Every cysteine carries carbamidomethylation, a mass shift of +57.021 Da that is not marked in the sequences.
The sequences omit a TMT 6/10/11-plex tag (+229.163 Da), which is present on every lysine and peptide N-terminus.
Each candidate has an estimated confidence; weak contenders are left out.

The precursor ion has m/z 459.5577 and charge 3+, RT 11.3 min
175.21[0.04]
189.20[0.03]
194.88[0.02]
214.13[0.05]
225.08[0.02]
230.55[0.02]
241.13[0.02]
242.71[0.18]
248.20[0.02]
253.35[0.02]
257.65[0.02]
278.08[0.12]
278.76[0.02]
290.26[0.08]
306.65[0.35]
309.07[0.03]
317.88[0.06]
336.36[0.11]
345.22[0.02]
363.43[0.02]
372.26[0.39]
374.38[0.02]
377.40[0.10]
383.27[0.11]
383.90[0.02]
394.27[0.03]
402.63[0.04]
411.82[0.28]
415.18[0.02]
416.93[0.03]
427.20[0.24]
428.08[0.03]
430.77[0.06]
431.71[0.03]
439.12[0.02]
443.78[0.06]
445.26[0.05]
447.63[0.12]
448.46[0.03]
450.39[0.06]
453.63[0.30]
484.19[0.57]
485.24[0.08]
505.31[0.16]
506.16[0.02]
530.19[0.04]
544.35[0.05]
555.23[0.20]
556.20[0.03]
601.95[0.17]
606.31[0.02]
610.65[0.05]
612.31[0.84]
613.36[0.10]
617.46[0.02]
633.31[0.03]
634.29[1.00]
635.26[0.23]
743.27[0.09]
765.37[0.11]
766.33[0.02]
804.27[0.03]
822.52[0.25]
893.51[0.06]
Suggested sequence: FQEMGAGHDR (near certain)
Mods: only the fixed ones
Calculated mass: 1375.6506 Da
Intensity explained: 85%
Cleavages seen: 8 of 9
Protein: PAS domain-containing serine/threonine-protein kinase (Pask, Q8CEE6)
Taxon: Mus musculus
Measured neutral mass: 1375.651 Da
Identified fragments:
634.29  b3
612.31  y6
484.19  y4
372.26  y7^2
306.65  y6^2
453.63  prec-18^3
411.82  b5^2
822.52  b5
427.20  y3
635.26  b3 iso1
555.23  y5
242.71  y4^2 or y7-18^3
601.95  b9^2
505.31  b2
278.08  y5^2
447.63  b6^2
765.37  b4
383.27  b4^2
613.36  y6 iso1
743.27  y7
485.24  y4 iso1
290.26  y2
893.51  b6
214.13  y3^2
544.35  b8^2
175.21  y1
556.20  y5 iso1
428.08  y3 iso1
606.31  a3
506.16  b2 iso1
766.33  b4 iso1

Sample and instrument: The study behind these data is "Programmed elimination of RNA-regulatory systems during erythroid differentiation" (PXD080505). Organisms in this study: Homo sapiens and Mus musculus. The sample: material: sorted blood reticulocytes; method: TMT multiplexed, SPS-MS3 with FAIMS; fraction: BPRP fraction 01. The sample was digested using trypsin. Frag. method: CID. MS2 resolution: low (0.5 m/z tolerance).